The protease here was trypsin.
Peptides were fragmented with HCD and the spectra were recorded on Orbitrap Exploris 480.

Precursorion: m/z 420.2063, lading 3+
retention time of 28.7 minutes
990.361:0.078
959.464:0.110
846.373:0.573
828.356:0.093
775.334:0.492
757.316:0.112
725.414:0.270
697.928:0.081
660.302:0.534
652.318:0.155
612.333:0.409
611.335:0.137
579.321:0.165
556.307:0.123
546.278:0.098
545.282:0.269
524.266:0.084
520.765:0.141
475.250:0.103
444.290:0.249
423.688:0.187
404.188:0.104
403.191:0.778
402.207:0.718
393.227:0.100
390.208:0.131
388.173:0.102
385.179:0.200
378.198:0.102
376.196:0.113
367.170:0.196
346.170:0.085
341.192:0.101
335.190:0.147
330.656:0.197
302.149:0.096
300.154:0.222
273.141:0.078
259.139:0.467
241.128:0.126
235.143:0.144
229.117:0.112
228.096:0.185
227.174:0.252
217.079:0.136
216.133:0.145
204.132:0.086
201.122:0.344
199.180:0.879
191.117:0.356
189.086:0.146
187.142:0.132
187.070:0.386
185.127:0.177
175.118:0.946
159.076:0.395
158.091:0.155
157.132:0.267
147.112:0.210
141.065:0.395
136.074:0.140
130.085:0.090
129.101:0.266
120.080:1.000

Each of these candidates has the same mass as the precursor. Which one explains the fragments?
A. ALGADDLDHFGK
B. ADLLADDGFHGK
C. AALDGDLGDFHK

The answer is B.

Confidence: 0.99
Fragment ions: 147.112: y1 | 204.132: y2 | 341.192: y3 | 545.282: y5 | 273.141: y5(2+) | 660.302: y6 | 330.656: y6(2+) | 775.334: y7 | 388.173: y7(2+) | 846.373: y8 | 423.688: y8(2+) | 959.464: y9 | 187.070: b2 | 300.154: b3 | 129.101: y1-18 | 130.085: y1-17 | 757.316: y7-18 | 828.356: y8-18 | 159.076: a2 | 120.080: immonium F